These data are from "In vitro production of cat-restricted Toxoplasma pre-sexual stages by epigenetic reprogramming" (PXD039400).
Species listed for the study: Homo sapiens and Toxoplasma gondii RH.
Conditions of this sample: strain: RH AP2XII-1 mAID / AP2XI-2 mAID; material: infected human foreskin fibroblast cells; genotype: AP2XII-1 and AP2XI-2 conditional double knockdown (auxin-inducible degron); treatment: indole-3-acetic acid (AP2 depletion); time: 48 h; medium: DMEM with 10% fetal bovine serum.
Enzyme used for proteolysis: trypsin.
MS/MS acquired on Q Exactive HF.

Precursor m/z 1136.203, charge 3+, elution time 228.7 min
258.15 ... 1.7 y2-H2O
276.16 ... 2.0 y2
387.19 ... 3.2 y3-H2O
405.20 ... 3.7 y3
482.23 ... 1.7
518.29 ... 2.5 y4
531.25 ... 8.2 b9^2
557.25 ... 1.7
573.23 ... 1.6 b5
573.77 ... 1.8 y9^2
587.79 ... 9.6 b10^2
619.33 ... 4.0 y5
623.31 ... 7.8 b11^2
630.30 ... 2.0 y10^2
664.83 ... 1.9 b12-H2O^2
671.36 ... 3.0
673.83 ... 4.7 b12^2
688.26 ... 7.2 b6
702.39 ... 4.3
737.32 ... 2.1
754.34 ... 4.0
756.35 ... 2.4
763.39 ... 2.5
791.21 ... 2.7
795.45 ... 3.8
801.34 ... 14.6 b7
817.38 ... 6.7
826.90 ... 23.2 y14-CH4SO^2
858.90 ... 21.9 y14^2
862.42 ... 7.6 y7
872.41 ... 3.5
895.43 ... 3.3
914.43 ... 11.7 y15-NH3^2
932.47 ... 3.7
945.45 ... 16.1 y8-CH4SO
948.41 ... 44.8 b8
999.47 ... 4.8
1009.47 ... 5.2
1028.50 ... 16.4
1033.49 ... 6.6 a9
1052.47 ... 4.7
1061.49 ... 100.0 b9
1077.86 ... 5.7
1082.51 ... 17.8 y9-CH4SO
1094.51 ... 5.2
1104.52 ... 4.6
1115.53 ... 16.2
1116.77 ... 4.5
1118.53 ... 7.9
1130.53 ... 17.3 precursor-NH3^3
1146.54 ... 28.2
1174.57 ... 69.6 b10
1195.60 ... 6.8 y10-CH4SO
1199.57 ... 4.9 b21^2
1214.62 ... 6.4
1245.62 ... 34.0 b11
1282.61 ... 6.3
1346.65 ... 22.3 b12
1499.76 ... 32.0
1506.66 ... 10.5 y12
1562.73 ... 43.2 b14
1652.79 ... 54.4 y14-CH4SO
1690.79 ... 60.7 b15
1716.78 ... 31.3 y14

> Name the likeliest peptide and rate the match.
#1 DADRDDLFLIATSEQPLC(cam)SLHM(ox)NETLEEK, probability 99%